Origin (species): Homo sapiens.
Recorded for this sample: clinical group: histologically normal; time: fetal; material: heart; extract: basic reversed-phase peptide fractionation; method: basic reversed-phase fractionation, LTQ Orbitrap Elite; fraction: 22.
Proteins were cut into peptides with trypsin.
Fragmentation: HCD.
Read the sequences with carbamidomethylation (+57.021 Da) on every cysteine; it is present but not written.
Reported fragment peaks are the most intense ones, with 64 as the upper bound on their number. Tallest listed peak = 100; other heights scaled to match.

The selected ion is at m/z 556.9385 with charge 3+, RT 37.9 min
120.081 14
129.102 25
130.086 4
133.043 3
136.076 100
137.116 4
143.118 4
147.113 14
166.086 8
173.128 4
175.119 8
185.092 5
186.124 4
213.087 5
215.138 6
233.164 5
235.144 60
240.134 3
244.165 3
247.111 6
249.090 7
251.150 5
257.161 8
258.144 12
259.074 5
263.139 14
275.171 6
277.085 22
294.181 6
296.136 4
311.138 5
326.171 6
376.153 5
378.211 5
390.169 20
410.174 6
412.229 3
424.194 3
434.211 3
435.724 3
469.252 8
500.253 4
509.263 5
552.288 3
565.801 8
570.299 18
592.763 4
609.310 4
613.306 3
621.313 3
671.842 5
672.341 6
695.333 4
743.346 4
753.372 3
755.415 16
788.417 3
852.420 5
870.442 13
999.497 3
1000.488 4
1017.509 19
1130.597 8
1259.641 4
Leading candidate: YVM[Oxidation]ELFDGKTGHQK (0.99)
Modifications: oxidation on M3; Elemental formula: C74H113N19O23S; Calculated mass: 1667.7977 Da; Mass error: -2.4 ppm; Taxon: Homo sapiens; Residues whose order the peaks leave open: G8-K9
Interpreted peaks:
120.081 14 immonium F
129.102 25 y1-H2O
130.086 4 y1-NH3
133.043 3 n/a
136.076 100 immonium Y
137.116 4 n/a
143.118 4 n/a
147.113 14 y1
166.086 8 n/a
173.128 4 n/a
175.119 8 n/a
185.092 5 n/a
186.124 4 int GK
213.087 5 n/a
215.138 6 n/a
233.164 5 n/a
235.144 60 a2
240.134 3 n/a
244.165 3 n/a
247.111 6 int VM[Oxidation]
249.090 7 int M[Oxidation]E-CO
251.150 5 n/a
257.161 8 y2-H2O
258.144 12 y2-NH3
259.074 5 int M[Oxidation]E-H2O
263.139 14 b2
275.171 6 y2
277.085 22 int M[Oxidation]E
294.181 6 n/a
296.136 4 int TGH
311.138 5 n/a
326.171 6 n/a
376.153 5 int VM[Oxidation]E
378.211 5 y7++
390.169 20 int M[Oxidation]EL
410.174 6 b3
412.229 3 y3
424.194 3 int TGHQ
434.211 3 n/a
435.724 3 y8++
469.252 8 y4
500.253 4 y9-H2O++
509.263 5 y9++
552.288 3 y5-H2O
565.801 8 y10++
570.299 18 y5
592.763 4 n/a
609.310 4 n/a
613.306 3 n/a
621.313 3 y11-H2O++
671.842 5 n/a
672.341 6 n/a
695.333 4 y12-NH3++
743.346 4 n/a
753.372 3 y13++
755.415 16 y7
788.417 3 n/a
852.420 5 n/a
870.442 13 y8
999.497 3 y9-H2O
1000.488 4 y9-NH3
1017.509 19 y9
1130.597 8 y10
1259.641 4 y11